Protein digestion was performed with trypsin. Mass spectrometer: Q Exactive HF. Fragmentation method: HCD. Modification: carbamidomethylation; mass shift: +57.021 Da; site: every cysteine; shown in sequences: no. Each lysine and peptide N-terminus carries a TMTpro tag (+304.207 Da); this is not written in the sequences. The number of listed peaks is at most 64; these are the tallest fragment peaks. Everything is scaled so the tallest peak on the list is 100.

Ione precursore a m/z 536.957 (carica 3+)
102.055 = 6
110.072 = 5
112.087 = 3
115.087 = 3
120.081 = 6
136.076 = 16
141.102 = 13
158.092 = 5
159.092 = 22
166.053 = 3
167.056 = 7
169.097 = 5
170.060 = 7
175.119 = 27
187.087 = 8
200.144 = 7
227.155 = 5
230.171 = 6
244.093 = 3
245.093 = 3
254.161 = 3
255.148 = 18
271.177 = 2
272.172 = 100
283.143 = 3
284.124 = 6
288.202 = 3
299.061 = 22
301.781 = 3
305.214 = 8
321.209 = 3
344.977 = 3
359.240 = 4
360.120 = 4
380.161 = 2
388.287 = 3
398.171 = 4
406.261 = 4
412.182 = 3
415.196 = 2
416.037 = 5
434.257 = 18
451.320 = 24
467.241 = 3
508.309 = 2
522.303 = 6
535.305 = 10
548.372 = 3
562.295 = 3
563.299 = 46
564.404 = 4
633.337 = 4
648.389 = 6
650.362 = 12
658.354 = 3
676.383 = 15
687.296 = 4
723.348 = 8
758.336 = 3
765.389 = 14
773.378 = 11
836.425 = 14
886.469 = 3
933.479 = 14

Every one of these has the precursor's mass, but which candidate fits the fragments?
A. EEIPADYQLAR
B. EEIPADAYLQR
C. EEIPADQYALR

Answer: C
Count of matched b and y ions: 10 for A, 9 for B and 12 for C.

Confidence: 99%
Assignments: immonium E 102.055; immonium R-NH3 112.087; immonium Y 136.076; y1-NH3 158.092; y1 175.119; y2-NH3 271.177; internal PAD 284.124; y2 288.202; whole tag 305.214; y3 359.240; a1 406.261; internal PADQ 412.182; b1 434.257; y8++ 467.241; y4 522.303; a2 535.305; b2 563.299; y5-NH3 633.337; a3 648.389; y5 650.362; b3 676.383; y6 765.389; y7 836.425; y8 933.479